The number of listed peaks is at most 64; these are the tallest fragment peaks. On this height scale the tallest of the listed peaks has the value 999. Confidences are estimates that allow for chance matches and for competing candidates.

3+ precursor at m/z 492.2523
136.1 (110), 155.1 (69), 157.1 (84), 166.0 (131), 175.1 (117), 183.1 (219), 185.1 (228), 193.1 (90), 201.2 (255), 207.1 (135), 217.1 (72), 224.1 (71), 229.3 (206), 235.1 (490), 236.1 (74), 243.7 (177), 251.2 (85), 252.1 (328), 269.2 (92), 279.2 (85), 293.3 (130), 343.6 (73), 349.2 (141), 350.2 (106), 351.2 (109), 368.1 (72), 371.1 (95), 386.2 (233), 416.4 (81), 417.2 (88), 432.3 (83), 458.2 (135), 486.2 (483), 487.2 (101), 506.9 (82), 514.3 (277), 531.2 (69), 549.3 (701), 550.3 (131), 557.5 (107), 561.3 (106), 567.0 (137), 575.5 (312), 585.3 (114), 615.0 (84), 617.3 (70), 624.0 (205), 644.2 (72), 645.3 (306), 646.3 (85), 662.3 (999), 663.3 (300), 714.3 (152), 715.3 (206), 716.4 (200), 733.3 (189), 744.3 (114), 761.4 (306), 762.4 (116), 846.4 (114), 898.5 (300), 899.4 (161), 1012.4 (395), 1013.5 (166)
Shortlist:
#1 LDPHNHVLYSNR[+10.0083] [confident]
Mods: a heavy SILAC label on R12
Theoretical neutral mass: 1473.7352 Da
Neutral mass: 1473.735 Da
Explained peaks: 136.1: Imm-Y, 185.1: y1, 201.2: a2, 368.1: y3-H2O, 386.2: y3, 486.2: precursor-H2O³⁺, 506.9: y8²⁺, 531.2: y4-H2O, 549.3: y4, 550.3: y4+i, 575.5: y9²⁺, 624.0: y10²⁺, 644.2: y5-H2O, 662.3: y5, 663.3: y5+i, 714.3: b6, 744.3: y6-NH3, 761.4: y6, 762.4: y6+i, 898.5: y7, 899.4: y7+i, 1012.4: y8, 1013.5: y8+i

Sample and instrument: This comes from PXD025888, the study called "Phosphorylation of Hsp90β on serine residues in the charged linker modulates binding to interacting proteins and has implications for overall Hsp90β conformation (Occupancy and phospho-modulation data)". Sampled organism(s): Homo sapiens. The peptides were measured on Orbitrap Fusion. Fragment masses are of low resolution, good to about 0.5 m/z.